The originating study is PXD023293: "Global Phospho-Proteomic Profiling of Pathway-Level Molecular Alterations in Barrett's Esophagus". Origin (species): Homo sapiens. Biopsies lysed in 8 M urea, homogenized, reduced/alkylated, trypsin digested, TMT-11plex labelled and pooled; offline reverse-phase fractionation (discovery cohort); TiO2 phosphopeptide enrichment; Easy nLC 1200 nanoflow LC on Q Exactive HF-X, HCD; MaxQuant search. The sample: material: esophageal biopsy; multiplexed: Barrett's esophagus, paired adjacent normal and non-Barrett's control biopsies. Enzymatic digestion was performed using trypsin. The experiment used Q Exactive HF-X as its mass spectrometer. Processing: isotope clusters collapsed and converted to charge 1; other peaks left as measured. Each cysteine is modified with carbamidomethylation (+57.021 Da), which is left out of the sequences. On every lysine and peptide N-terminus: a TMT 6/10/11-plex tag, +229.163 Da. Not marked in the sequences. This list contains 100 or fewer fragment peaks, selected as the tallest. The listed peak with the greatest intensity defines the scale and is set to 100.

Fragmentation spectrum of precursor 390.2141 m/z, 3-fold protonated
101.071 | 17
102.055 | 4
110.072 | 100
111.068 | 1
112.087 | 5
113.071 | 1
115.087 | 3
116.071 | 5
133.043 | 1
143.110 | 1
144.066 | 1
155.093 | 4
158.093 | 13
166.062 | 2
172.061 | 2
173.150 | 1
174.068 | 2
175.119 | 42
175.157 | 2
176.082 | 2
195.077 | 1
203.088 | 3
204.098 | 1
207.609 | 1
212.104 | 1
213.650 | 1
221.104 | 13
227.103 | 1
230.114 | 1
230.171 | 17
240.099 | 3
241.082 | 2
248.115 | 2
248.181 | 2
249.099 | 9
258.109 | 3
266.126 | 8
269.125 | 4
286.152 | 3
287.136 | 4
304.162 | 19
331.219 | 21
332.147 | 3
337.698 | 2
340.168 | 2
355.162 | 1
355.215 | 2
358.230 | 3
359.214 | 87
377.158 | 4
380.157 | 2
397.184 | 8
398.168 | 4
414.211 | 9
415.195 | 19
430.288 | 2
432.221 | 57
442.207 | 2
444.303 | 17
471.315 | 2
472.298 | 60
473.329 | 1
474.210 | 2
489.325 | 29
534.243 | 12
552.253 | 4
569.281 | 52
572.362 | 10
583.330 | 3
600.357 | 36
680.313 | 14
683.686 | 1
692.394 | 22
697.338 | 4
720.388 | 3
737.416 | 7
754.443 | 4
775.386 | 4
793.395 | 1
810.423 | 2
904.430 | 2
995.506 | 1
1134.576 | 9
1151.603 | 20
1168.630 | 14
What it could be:
  ELQHQER 99%
Calculated mass: 1167.6199 Da; Error: +0.5 ppm; Share of listed intensity explained: 76%; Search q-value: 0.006; From protein: Plasmalemma vesicle-associated protein (PLVAP, Q9BX97); Residues: 205-211; Protein's organism: Homo sapiens; Neutral mass: 1167.620 Da
Interpreted peaks:
Imm-Q	101.071
Imm-E	102.055
Imm-H	110.072
Imm-R-NH3	112.087
y1-NH3+	158.093
y1+	175.119
y3-H2O++	207.609
QE-CO internal	230.114
cleaved tag	230.171
QE-H2O internal	240.099
QE internal	258.109
QH internal	266.126
y2-H2O+	286.152
y2-NH3+	287.136
y2+	304.162
a1+	331.219
y5-H2O++	340.168
b1+	359.214
y3-H2O+	414.211
y3-NH3+	415.195
y3+	432.221
a2+	444.303
b2+	472.298
y4-NH3+	552.253
y4+	569.281
a3+	572.362
b3-NH3+	583.330
b3+	600.357
y5-NH3+	680.313
y5+	697.338
b4-NH3+	720.388
b4+	737.416
y6-NH3+	793.395
y6+	810.423
precursor+	1168.630